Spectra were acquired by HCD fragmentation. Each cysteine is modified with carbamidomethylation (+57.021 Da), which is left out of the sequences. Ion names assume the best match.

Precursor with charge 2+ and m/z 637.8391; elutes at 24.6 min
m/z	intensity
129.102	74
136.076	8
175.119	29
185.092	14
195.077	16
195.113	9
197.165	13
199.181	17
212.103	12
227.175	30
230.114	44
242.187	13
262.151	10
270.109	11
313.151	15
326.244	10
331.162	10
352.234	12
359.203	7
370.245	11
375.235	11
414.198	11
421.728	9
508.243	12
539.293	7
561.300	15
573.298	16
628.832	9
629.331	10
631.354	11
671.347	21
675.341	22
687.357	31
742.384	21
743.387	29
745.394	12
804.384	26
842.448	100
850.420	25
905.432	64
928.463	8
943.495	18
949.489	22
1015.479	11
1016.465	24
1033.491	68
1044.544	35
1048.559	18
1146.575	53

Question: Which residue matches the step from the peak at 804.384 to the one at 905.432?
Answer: Gap: 101.048 | Match: threonine (T) | Residue mass: 101.048

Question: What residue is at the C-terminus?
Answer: Arginine (R).

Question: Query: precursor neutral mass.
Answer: 1273.664 Da, i.e. (m/z − 1.00728) × 2.

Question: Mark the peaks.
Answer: y1+ at 175.12, y2+ at 262.15, y3+ at 375.24, y5+ at 561.30, y6+ at 675.34, y7+ at 804.38, y8+ at 905.43, y9+ at 1033.49, y10+ at 1146.58, b2+ at 242.19, b3+ at 370.25, y9-H2O+ at 1015.48, y9-NH3+ at 1016.47, y9-H2O++ at 508.24, b3-H2O+ at 352.23, precursor-H2O++ at 628.83, precursor-NH3++ at 629.33, int NGEL at 414.20

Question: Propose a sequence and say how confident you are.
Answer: KLQTENGELSR
Confidence: 0.99
Lower-ranked matches: none close

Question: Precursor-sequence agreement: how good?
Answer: Calculated m/z 637.8386 implies an error of +0.8 ppm.

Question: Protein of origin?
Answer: Myosin-7 (MYH7, P12883), residues 1279 to 1289.

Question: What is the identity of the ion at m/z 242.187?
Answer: m/z 242.187 corresponds to b2+, i.e. the first 2 residues (KL), charge 1+.

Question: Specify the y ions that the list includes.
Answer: y1, y2, y3, y5, y6, y7, y8, y9 and y10.